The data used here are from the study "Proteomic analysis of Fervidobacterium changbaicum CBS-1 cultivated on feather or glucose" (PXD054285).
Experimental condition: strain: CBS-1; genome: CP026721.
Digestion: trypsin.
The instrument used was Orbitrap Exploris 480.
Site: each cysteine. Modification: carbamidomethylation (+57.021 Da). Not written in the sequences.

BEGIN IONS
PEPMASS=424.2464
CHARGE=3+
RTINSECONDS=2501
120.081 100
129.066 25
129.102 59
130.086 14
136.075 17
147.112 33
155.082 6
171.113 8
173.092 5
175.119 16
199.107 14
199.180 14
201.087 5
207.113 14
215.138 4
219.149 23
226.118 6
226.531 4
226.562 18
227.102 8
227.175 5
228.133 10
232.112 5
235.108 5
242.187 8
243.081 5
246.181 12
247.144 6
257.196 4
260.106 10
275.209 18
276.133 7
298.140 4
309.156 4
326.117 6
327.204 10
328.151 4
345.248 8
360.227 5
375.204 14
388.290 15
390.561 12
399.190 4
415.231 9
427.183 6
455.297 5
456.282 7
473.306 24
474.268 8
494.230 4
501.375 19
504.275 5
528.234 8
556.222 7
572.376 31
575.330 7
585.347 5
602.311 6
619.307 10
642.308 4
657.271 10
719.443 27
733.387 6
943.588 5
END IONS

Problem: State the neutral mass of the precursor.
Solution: 1269.717 Da; that is (m/z − 1.00728) times 3.

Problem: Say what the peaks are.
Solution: 129.102 y1-18, 130.086 y1-17, 147.112 y1, 171.113 a2, 199.107 b2, 257.196 y2-18, 275.209 y2, 298.140 int(PEA), 328.151 b3, 388.290 y3, 399.190 b4, 427.183 int(PEAE), 501.375 y4, 528.234 b5, 556.222 int(PEAEE), 585.347 y10^2, 657.271 b6, 943.588 y8

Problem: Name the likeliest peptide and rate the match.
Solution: TPEAEEILIKK
P(correct): 99%